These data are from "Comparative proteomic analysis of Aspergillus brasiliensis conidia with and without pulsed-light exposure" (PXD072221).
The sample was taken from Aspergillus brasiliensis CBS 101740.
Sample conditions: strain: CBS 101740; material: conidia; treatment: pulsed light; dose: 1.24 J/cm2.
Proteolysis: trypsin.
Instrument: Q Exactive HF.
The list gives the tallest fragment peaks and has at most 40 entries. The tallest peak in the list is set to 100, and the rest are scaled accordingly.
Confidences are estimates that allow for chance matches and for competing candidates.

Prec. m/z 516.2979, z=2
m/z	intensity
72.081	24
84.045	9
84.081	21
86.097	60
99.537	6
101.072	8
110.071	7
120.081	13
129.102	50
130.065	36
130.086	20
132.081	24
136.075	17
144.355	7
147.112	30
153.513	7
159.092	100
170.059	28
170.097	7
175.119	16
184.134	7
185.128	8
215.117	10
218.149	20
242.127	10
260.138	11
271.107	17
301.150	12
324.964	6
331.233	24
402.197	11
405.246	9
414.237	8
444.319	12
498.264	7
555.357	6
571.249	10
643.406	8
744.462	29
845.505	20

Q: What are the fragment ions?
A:
- y1+ +K, 147.11
- y2+ +A, 218.15
- y3+ +L, 331.23
- y4+ +I, 444.32
- y6+ +QA, 643.41
- y7+ +T, 744.46
- y8+ +T, 845.51
- y1-H2O+, 129.10
- y1-NH3+, 130.09
- b5-NH3+, 571.25
- a2+, 260.14
- internal AI, 185.13
- internal TQA, 301.15
- internal TTQA, 402.20
- internal TQAI, 414.24
- imm. Q-NH3, 84.05
- imm. K-NH3, 84.08
- imm. L/I, 86.10
- imm. Q, 101.07
- imm. W, 159.09

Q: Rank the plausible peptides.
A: WTTQAILAK - 0.99

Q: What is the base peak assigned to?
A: m/z 159.092: imm. W, the immonium ion of tryptophan.

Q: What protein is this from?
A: Eukaryotic translation initiation factor 3 subunit D (ASPBRDRAFT_198517, A0A1L9UB42), residues 469 to 477.